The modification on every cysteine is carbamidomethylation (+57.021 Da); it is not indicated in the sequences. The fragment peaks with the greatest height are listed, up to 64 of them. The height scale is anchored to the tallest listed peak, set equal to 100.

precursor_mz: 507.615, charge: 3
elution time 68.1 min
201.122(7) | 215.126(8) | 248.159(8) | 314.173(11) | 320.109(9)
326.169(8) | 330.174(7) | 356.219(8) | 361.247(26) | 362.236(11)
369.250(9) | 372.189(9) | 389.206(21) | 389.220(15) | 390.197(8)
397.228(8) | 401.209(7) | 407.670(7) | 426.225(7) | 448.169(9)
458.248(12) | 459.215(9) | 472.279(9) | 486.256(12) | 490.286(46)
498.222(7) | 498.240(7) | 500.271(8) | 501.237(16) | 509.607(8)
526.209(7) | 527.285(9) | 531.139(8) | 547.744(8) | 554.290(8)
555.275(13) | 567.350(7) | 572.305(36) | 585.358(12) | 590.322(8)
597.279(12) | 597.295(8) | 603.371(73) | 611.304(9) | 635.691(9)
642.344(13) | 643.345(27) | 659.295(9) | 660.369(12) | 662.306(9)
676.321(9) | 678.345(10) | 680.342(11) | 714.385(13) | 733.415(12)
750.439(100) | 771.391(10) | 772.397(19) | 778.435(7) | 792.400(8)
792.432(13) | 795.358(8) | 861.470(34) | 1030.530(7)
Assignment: KNSLEAQFLELTK
Estimated confidence: 0.99
Formula: C68H113N17O22
Calculated mass: 1519.8246 Da
Matched intensity: 52%
Bond coverage: 8 of 12
Order taken from the database: K1-S3, L4-E5, T12-K13
Ion assignments:
| m/z | ion |
|---|---|
| 201.122 | int. SL |
| 248.159 | y2 |
| 314.173 | int. LEA |
| 330.174 | b3 |
| 356.219 | int. LEL |
| 361.247 | y3 |
| 389.220 | int. QFL |
| 472.279 | y4-H2O |
| 490.286 | y4 |
| 554.290 | b5-H2O |
| 555.275 | b5-NH3 |
| 572.305 | b5 |
| 585.358 | y5-H2O |
| 603.371 | y5 |
| 643.345 | b6 |
| 733.415 | y6-NH3 |
| 750.439 | y6 |
| 771.391 | b7 |
| 861.470 | y7-NH3 |

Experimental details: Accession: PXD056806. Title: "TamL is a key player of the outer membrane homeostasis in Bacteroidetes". The sample material stems from Flavobacterium johnsoniae. Experimental condition: medium: CYE medium. The protease used was trypsin. Recorded on timsTOF Pro.